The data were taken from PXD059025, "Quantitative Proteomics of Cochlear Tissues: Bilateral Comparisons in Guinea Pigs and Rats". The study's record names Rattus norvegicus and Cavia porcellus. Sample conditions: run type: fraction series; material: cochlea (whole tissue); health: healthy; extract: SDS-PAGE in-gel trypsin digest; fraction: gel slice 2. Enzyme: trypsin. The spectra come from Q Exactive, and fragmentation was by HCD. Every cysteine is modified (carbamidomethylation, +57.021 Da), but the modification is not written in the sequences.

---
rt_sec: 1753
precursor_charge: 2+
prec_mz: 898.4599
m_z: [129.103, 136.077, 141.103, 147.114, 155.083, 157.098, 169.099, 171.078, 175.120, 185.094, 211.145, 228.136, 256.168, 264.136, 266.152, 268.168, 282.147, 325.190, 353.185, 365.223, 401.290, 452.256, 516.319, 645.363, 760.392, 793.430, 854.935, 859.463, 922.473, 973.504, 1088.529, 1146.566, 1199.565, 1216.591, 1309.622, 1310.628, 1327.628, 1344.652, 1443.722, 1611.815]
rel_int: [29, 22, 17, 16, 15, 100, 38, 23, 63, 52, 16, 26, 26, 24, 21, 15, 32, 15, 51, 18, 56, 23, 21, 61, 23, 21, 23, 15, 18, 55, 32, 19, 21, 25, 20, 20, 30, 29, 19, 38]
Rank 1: SPPAVQQDNVDEDLIR
Confidence: secure
PTMs: none
Elemental formula: C75H122N22O29
Calculated mass: 1794.8748 Da
Precursor error: +16.9 ppm
Matched intensity: 79%
Bond coverage: 14 of 15
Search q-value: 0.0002
Organism: Rattus norvegicus
Residues the ladder does not order: none
What each peak is: 175.120 = y1, 401.290 = y3, 516.319 = y4, 645.363 = y5, 760.392 = y6, 859.463 = y7, 973.504 = y8, 1088.529 = y9, 1216.591 = y10, 1344.652 = y11, 1443.722 = y12, 1611.815 = y14, 854.935 = y15 2+, 185.094 = b2, 282.147 = b3, 353.185 = b4, 452.256 = b5, 1199.565 = y10-NH3, 1327.628 = y11-NH3, 264.136 = b3-H2O, 157.098 = a2, 325.190 = a4, 141.103 = PA-CO internal, 169.099 = PA internal, 228.136 = VQ internal, 266.152 = PPA internal, 268.168 = PAV internal, 365.223 = PPAV internal